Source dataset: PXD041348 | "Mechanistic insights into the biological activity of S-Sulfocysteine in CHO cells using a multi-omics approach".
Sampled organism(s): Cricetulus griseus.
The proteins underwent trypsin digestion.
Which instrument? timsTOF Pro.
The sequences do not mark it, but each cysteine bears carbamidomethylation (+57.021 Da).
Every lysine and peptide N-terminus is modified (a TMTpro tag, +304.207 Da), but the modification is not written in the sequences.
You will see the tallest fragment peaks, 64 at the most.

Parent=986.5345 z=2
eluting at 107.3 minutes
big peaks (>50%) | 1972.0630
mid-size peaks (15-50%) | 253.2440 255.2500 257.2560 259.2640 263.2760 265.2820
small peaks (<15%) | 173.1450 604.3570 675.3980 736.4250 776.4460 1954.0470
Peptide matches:
#1 DAIATMESINNGK: 90%
Elemental formula: C71[13C]14H144N18[15N]4O28S; Mass error: -2.4 ppm; Neutral mass: 1971.054 Da; Stretches of unproven order: D1-I3, M6-I9, N10-K13
Peak annotations: 736.4250 (y4), 604.3570 (b3 +DAI), 675.3980 (b4 +A), 776.4460 (b5 +T), 1972.0630 (precursor)